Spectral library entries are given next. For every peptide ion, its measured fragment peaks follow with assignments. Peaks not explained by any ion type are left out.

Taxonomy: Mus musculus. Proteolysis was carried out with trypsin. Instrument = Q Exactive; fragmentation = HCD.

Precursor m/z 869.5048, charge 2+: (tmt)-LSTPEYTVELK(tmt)
    136.076: 5 "imm(Y)"
    227.103: 3 "internal-PE"
    230.171: 100 "tag ion"
    315.260: 14 "a1"
    343.255: 19 "b1"
    376.276: 36 "y1"
    390.167: 2 "internal-PEY"
    402.292: 3 "a2"
    412.276: 4 "b2-H2O"
    430.287: 21 "b2"
    489.360: 15 "y2"
    503.341: 8 "a3"
    513.324: 6 "b3-H2O"
    531.335: 14 "b3"
    600.391: 2 "y3-H2O"
    618.404: 11 "y3"
    717.472: 5 "y4"
    757.429: 6 "b5"
    818.520: 3 "y5"
    920.495: 3 "b6"
    981.584: 6 "y6"
    1021.545: 3 "b7"
    1207.678: 6 "y8"
    1249.646: 3 "b9"
    1395.759: 3 "y10"
Certainty: secure, 99%

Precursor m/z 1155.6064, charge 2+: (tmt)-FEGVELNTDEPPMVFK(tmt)
    102.055: 2 "imm(E)"
    104.053: 2 "imm(M)"
    120.081: 7 "imm(F)"
    195.113: 3 "internal-PP"
    201.106: 3 "internal-PM-CO"
    209.092: 2 "internal-EP-H2O"
    216.098: 2 "internal-NT"
    227.103: 3 "internal-EP"
    229.101: 6 "internal-PM"
    230.170: 100 "tag ion"
    326.154: 5 "internal-PPM"
    328.168: 2 "internal-PMV"
    349.244: 18 "a1"
    359.249: 2 "y1-NH3"
    376.276: 41 "y1"
    377.239: 26 "b1"
    425.223: 8 "internal-PPMV"
    478.287: 13 "a2"
    506.282: 34 "b2"
    523.345: 41 "y2"
    563.303: 39 "b3"
    622.413: 15 "y3"
    634.376: 25 "a4"
    662.371: 25 "b4"
    753.452: 4 "y4"
    763.419: 8 "a5"
    791.414: 38 "b5"
    850.505: 14 "y5"
    876.498: 2 "a6"
    904.498: 12 "b6"
    947.559: 40 "y6"
    1018.540: 8 "b7"
    1058.590: 5 "y7-H2O"
    1076.603: 4 "y7"
    1119.593: 2 "b8"
    1191.621: 2 "y8"
    1217.590: 2 "b9-NH3"
    1234.617: 10 "b9"
    1363.660: 8 "b10"
Certainty: secure, 99%

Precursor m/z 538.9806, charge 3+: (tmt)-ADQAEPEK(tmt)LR
    102.056: 19 "imm(E)"
    112.087: 10 "imm(R-NH3)"
    158.093: 9 "y1-NH3"
    175.119: 55 "y1"
    230.171: 100 "tag ion"
    273.213: 8 "a1"
    301.210: 12 "b1"
    323.235: 9 "y3++"
    416.235: 35 "b2"
    436.283: 54 "y5++"
    544.294: 35 "b3"
    587.335: 8 "a4"
    600.350: 11 "y8++"
    615.330: 22 "b4"
    657.865: 4 "y9++"
    716.378: 9 "a5"
    744.373: 17 "b5"
    854.530: 6 "y5-NH3"
    871.554: 8 "y5"
Certainty: secure, 99%